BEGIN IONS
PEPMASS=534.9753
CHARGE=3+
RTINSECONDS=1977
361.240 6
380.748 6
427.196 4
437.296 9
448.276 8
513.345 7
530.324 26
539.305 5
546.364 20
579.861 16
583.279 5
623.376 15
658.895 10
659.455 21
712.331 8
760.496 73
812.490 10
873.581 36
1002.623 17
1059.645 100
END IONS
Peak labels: 546.364 y4+, 760.496 y6+, 380.748 y6++, 873.581 y7+, 437.296 y7++, 1002.623 y8+, 1059.645 y9+, 530.324 y9++, 579.861 y10++, 623.376 y11++, 658.895 y12++, 427.196 b5-H2O+, 712.331 b8-H2O+, 513.345 internal-ITLK[Carbamidomethyl]
Peptide: NTAASVGEITLK[Carbamidomethyl]ITK (70%)
Precursor neutral mass: 1601.904 Da

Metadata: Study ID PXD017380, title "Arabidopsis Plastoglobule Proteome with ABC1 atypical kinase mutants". The sample is from Arabidopsis thaliana. Sample conditions: strain: Col-0; time: 2.5 weeks growth; medium: soil, 16 hour photoperiod. The peptides result from digestion with trypsin. The experiment used Q Exactive as its mass spectrometer.